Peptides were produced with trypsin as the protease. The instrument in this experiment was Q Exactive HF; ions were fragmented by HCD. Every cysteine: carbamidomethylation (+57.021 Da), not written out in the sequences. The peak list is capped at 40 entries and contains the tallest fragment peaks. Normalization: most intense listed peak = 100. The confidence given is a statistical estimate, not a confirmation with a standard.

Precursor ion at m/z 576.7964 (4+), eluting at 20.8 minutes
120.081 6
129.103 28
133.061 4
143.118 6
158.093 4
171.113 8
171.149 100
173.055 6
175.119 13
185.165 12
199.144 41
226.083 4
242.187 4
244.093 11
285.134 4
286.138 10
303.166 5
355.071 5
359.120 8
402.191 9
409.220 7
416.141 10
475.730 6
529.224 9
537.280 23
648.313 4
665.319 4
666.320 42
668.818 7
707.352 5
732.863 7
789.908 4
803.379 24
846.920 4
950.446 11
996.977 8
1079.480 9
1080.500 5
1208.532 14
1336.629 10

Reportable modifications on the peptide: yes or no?
No, there is none to report.

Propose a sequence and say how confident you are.
VVLGDQDLKKEEFHEQSFR, confident

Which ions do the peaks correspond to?
ion	m/z
y1	175.12
y3	409.22
y4	537.28
y5	666.32
y6	803.38
y6^2+	402.19
y7	950.45
y7^2+	475.73
y9	1208.53
y10	1336.63
y10^2+	668.82
y11^2+	732.86
y13^2+	846.92
y16^2+	996.98
b2	199.14
y1-17	158.09
y5-18	648.31
a2	171.15
int(LG-28)	143.12
int(LG)	171.11
int(GD)	173.06
int(LK)	242.19
int(DQ)	244.09
int(FH)	285.13
int(LGD)	286.14
int(DQD)	359.12
int(GDQD)	416.14
imm(F)	120.08

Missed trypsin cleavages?
2 in total, after K9 and K10.